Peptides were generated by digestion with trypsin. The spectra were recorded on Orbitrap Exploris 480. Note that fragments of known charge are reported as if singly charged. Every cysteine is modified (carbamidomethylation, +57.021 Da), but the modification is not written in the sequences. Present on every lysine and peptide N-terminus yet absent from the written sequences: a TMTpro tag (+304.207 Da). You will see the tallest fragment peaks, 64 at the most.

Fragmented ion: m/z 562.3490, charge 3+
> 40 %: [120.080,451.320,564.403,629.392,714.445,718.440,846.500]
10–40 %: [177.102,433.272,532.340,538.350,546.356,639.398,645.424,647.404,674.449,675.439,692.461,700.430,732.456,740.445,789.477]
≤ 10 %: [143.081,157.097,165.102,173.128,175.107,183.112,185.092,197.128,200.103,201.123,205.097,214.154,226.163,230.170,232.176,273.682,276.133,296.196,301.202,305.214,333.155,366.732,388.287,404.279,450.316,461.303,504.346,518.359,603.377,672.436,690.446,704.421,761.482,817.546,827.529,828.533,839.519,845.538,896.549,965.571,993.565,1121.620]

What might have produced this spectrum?
1. QLTAAGFQLK, confident, 99%

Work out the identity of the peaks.
451.320 y1 | 226.163 y1^2 | 564.403 y2 | 692.461 y3 | 896.549 y5 | 433.272 b1 | 546.356 b2 | 647.404 b3 | 718.440 b4 | 789.477 b5 | 846.500 b6 | 993.565 b7 | 1121.620 b8 | 674.449 y3-H2O | 675.439 y3-NH3 | 629.392 b3-H2O | 700.430 b4-H2O | 518.359 a2 | 690.446 a4 | 761.482 a5 | 965.571 a7 | 143.081 int. AA | 177.102 int. GF-CO | 200.103 int. AAG | 205.097 int. GF | 276.133 int. FQ | 333.155 int. GFQ | 120.080 F immonium | 305.214 intact tag

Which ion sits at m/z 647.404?
Ion b3 is the peak at m/z 647.404: the first 3 residues (QLT), charge 1+.

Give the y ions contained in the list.
y1, y2, y3 and y5.

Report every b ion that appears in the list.
b1, b2, b3, b4, b5, b6, b7 and b8.